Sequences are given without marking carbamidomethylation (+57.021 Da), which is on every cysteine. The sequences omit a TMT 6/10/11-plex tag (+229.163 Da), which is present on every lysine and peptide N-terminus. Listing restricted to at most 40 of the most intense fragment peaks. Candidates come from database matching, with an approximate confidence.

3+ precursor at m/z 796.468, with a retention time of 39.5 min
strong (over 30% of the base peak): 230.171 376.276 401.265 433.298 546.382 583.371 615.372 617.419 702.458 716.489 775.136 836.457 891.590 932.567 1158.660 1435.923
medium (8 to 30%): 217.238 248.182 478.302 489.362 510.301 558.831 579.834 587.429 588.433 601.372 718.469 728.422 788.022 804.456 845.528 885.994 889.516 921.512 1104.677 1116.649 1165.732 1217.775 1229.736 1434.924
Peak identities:
y1 376.276
y2 433.298
y3 546.382
y4 617.419
y5 716.489
y6 845.528
y7 932.567
y9 1158.660
y9++ 579.834
b3++ 401.265
b5++ 510.301
b6 1116.649
b6++ 558.831
b7 1229.736
b7++ 615.372
b9++ 728.422
b11++ 836.457
b12++ 885.994
b13++ 921.512
b7-CH4SO 1165.732
precursor-CH4SO+++ 775.136
intact tag 230.171
Interpretation: VKDM[Oxidation]APLPESEVALGK, almost certain
PTMs: oxidation on M4 | Formula: C98[13C]12H186N21[15N]3O31S | Theoretical neutral mass: 2386.3750 Da | Backbone bonds with an ion: 11 of 15 | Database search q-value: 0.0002 | From protein: Microtubule-associated protein 4 (Map4, Q5M7W5) | Species: Rattus norvegicus | Neutral mass: 2386.382 Da | Residues whose order the peaks leave open: V1-D3, M4-A5, P8-E9

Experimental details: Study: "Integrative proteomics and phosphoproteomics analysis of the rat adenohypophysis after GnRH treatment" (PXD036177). The sample is from Rattus norvegicus. The sample: material: adenohypophysis; multiplexed conditions: negative control and GnRH (gonadorelin) treated. Digest: trypsin. Run on Q Exactive HF, fragmented with HCD.